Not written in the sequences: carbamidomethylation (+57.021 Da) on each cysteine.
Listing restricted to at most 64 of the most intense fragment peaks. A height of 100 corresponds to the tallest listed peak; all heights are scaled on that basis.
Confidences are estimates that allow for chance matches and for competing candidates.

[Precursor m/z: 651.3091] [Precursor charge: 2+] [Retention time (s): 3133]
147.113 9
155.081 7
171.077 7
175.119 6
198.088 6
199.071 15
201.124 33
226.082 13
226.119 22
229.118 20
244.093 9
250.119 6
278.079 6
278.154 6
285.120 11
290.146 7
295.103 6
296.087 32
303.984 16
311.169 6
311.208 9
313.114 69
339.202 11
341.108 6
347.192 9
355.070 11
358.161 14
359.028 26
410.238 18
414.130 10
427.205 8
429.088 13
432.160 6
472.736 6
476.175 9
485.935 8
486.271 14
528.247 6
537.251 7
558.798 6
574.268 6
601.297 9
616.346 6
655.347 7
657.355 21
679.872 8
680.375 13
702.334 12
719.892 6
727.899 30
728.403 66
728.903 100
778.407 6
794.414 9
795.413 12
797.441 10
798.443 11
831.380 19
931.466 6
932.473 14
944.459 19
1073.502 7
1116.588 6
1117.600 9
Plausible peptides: {"DLELEQFHDR": "99%"}
Elemental formula: C56H84N16O20
Calculated mass: 1300.6048 Da
Precursor error: -0.9 ppm
Intensity explained: 18%
From protein: Calmegin (clgn, Q08BY9)
Order not shown by the fragments: D1-L2
Matched peaks: a2 (201.12); b2 (229.12); y7 (944.46); y6 (831.38); b3 (358.16); y5 (702.33); y3 (427.21); y8^2 (537.25); y8 (1073.50); y2 (290.15); y8-H2O^2 (528.25); y7^2 (472.74); y1 (175.12); y4 (574.27)

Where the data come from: The analysed material came from Danio rerio. Study of the role of Bbs1/BBSome in zebrafish photoreceptor outer segment protein composition. Outer segments were mechanically isolated and sucrose-gradient enriched from adult (5 month) zygotic bbs1 mutants and wild-type sibling controls (4 pooled samples each) and analysed by label-free quantitative proteomics. Recorded for this sample: material: photoreceptor outer segments (retina); genotype: wild type sibling; time: adult, 5 months; extract: sucrose gradient enriched outer segments. Protein cleavage by trypsin. Note that the data were acquired on Q Exactive HF with HCD fragmentation.